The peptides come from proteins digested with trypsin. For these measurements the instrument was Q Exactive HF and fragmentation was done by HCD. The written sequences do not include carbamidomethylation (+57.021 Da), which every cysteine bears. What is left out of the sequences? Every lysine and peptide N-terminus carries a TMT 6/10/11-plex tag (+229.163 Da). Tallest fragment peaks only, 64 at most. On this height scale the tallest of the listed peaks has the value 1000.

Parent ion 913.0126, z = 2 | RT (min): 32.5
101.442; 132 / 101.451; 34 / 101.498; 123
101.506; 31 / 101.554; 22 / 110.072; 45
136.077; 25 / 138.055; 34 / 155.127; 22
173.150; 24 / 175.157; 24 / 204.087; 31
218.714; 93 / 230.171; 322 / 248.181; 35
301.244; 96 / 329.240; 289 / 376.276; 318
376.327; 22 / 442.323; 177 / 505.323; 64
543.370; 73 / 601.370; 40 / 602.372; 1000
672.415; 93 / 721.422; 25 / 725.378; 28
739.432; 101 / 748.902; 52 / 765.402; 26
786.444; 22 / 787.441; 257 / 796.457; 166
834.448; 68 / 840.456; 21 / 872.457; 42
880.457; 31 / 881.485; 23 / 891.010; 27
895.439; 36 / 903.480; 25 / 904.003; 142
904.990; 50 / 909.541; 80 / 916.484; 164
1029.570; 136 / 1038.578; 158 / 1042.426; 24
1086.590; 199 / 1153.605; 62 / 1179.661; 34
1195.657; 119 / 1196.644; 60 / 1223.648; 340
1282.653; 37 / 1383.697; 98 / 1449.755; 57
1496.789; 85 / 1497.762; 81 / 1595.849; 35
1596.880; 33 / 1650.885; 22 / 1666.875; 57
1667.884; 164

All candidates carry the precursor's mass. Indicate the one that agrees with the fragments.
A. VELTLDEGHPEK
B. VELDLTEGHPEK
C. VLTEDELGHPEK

Select C (VLTEDELGHPEK).

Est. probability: 99%
Peak identities: {"602.372": "y3+", "1223.648": "b9+", "230.171": "whole tag", "376.276": "y1+", "329.240": "b1+", "787.441": "b5+", "1086.590": "b8+", "442.323": "b2+", "796.457": "y5+", "916.484": "b6+", "1038.578": "y7+", "904.003": "parent-H2O++", "1029.570": "b7+", "1195.657": "a9+", "739.432": "y4+", "1383.697": "y10+", "301.244": "a1+", "672.415": "b4+", "1496.789": "y11+", "909.541": "y6+", "543.370": "b3+", "505.323": "y2+", "1153.605": "y8+", "1449.755": "b11+", "748.902": "y11++", "110.072": "imm(H)", "1282.653": "y9+", "725.378": "b11++", "721.422": "y4-H2O+"}